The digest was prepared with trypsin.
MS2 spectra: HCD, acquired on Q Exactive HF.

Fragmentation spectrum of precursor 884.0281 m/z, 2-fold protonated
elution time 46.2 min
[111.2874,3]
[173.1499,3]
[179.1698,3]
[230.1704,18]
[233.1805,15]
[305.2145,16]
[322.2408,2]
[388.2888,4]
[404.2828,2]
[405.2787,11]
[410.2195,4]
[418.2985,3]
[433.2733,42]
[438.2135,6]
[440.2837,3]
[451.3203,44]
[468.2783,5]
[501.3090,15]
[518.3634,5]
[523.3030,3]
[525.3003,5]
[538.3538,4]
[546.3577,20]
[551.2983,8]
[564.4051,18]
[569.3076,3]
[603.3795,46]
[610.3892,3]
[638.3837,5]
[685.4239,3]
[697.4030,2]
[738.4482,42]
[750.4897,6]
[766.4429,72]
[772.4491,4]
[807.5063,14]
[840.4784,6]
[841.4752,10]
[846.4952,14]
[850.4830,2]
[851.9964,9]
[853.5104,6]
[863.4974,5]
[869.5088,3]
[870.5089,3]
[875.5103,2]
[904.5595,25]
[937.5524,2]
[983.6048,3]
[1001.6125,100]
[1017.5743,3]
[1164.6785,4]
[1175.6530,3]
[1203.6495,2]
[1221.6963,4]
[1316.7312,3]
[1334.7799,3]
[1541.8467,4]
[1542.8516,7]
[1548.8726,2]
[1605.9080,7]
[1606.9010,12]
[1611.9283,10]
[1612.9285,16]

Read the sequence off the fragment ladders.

The precursor's neutral mass is 1766.042 Da, given m/z 884.0281 and charge 2+.

y series read C-terminus first; origin at water plus a proton (19.018):
y1 451.3203: +432.3025 = K(+304.21)
y2 564.4051: +113.0848 = L/I
y3 750.4897: +186.0846 = W
y4 807.5063: +57.0166 = G
y5 904.5595: +97.0532 = P
y6 1001.6125: +97.0530 = P
y7 1164.6785: +163.0660 = Y
y8 1221.6963: +57.0178 = G
y9 1334.7799: +113.0836 = L/I
Gap between the last y ion and the whole peptide (MH+): 432.27 = Q with the terminal +304.21

b ions, from the N-terminus, starting at a proton (1.007):
b1 433.2733: +432.2660 = Q with the terminal +304.21
b2 546.3577: +113.0844 = L/I
b3 603.3795: +57.0218 = G
b4 766.4429: +163.0634 = Y
b5 863.4974: +97.0545 = P
b7 1017.5743: +154.0769 = a mass that would fit G + P
b8 1203.6495: +186.0752 = W
b9 1316.7312: +113.0817 = L/I
Gap from the last b ion to MH+ - H2O: 432.31 = K(+304.21)

Answer: the peptide is [TMTpro]-QLGYPPGWLK[TMTpro], with calculated mass 1766.038 Da. The mass differences alone cannot distinguish L from I.

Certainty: very high
Matched peaks: 305.2145 (whole tag), 405.2787 (a1), 433.2733 (b1), 438.2135 (int. PPGW), 451.3203 (y1), 501.3090 (y6++), 518.3634 (a2), 546.3577 (b2), 551.2983 (int. PPGWL), 564.4051 (y2), 603.3795 (b3), 738.4482 (a4), 750.4897 (y3), 766.4429 (b4), 807.5063 (y4), 863.4974 (b5), 875.5103 (precursor-NH3++), 904.5595 (y5), 1001.6125 (y6), 1017.5743 (b7), 1164.6785 (y7), 1175.6530 (a8), 1203.6495 (b8), 1221.6963 (y8), 1316.7312 (b9), 1334.7799 (y9)